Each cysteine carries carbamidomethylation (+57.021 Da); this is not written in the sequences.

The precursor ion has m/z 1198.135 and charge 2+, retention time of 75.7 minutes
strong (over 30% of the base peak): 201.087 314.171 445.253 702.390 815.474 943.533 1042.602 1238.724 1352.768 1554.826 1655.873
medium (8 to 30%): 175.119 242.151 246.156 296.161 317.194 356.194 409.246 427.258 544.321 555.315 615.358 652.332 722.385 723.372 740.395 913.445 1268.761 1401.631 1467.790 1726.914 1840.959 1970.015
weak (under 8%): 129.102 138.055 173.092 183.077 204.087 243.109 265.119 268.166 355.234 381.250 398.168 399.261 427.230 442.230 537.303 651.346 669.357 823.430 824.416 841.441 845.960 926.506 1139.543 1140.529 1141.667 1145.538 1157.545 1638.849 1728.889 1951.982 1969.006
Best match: EAILQNATSDNPVVQLSAVQAAR, probability 0.99
Chemical formula: C101H171N31O36; Protein: Importin subunit alpha-4 (KPNA3, O00505); Location: 74-96; Taxon: Homo sapiens
Peak labels:
  175.119 y1
  246.156 y2
  317.194 y3
  445.253 y4
  544.321 y5
  615.358 y6
  702.390 y7
  815.474 y8
  943.533 y9
  1042.602 y10
  1141.667 y11
  1238.724 y12
  1352.768 y13
  1467.790 y14
  1554.826 y15
  1655.873 y16
  1726.914 y17
  1840.959 y18
  1969.006 y19
  201.087 b2
  314.171 b3
  427.258 b4
  555.315 b5
  669.357 b6
  740.395 b7
  841.441 b8
  1157.545 b11
  926.506 y9-NH3
  1638.849 y16-NH3
  1951.982 y19-NH3
  183.077 b2-H2O
  296.161 b3-H2O
  409.246 b4-H2O
  537.303 b5-H2O
  651.346 b6-H2O
  652.332 b6-NH3
  722.385 b7-H2O
  723.372 b7-NH3
  823.430 b8-H2O
  824.416 b8-NH3
  1139.543 b11-H2O
  1140.529 b11-NH3
  173.092 a2
  399.261 a4
  242.151 int. LQ
  243.109 int. QN
  355.234 int. ILQ
  356.194 int. LQN
  427.230 int. LQNA
  1970.015 y19+i

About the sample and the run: The sample derives from Homo sapiens. Recorded for this sample: material: bladder tissue; method: LC-MS/MS, Q Exactive HF. Fragmentation technique: HCD.